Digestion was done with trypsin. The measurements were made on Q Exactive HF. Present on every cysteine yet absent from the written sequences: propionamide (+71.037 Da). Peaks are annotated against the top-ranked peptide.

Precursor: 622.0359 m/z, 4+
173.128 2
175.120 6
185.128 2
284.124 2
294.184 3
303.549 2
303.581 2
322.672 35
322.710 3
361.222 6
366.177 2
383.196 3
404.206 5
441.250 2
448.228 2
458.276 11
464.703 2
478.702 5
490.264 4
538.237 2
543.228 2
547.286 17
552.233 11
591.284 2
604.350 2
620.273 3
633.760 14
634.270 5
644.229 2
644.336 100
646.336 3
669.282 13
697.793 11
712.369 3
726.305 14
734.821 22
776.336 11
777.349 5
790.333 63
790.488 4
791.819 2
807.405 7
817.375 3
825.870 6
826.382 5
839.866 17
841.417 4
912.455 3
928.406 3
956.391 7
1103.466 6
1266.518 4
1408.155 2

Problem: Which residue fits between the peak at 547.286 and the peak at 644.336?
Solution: Measured gap 97.050 versus residue mass 97.053: a match to proline (P).

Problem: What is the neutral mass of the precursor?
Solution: Neutral mass: 2484.114 Da; formula: (m/z − 1.00728) × 4.

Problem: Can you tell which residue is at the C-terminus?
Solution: Arginine, written R.

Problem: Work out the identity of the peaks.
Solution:
175.120 → y1
361.222 → y3
490.264 → y4
547.286 → y5
644.336 → y6
322.672 → y6++
807.405 → y7
404.206 → y7++
956.391 → b7
478.702 → b7++
1103.466 → b8
552.233 → b8++
1266.518 → b9
633.760 → b9++
669.282 → b10++
697.793 → b11++
726.305 → b12++
790.333 → b13++
839.866 → b14++
543.228 → b8-H2O++
284.124 → int PGE
383.196 → int PGEV

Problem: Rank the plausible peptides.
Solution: TREEECHFYAGGQVYPGEVSR (confident)

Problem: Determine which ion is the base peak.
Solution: m/z 644.336 is labelled y6, which refers to the last 6 residues (PGEVSR), charge 1+.

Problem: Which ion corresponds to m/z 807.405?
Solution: The signal at m/z 807.405 is annotated y7: the last 7 residues (YPGEVSR), charge 1+.